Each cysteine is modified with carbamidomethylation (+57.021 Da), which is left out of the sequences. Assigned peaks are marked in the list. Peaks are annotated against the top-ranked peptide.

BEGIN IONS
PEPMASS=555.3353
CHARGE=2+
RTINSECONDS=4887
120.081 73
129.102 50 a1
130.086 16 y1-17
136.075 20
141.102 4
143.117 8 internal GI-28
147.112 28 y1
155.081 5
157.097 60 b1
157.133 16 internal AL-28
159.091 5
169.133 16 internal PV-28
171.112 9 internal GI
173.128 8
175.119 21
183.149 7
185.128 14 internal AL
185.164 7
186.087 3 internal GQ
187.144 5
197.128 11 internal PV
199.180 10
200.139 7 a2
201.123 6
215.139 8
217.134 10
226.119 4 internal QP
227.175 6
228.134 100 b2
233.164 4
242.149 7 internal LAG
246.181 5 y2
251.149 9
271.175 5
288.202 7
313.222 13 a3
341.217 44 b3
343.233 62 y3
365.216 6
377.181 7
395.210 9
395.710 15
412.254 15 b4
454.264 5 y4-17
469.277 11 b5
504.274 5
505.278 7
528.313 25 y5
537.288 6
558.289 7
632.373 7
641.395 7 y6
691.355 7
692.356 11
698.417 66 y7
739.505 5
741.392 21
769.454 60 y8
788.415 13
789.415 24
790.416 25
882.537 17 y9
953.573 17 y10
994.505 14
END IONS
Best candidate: [Carbamyl]-LALAGIGQPVK, near certain, 99%
Mods: carbamylation on the N-terminus
Chemical formula: C50H88N14O14
Theoretical neutral mass: 1108.6604 Da
Error: -4.0 ppm
Backbone bonds with an ion: 9 of 10
Source protein: Targeting protein for Xklp2 (TPX2, Q9ULW0)
Protein positions: 238-248
Organism: Homo sapiens
Measured neutral mass: 1108.656 Da
Order not fixed by the main ion series: G7-Q8

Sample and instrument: Organism of origin: Homo sapiens. The sample: run type: fraction series; strain: HEK293; material: cells; dose: 1 mg peptide; fraction: 04. The proteins had been digested by trypsin. These are HCD spectra.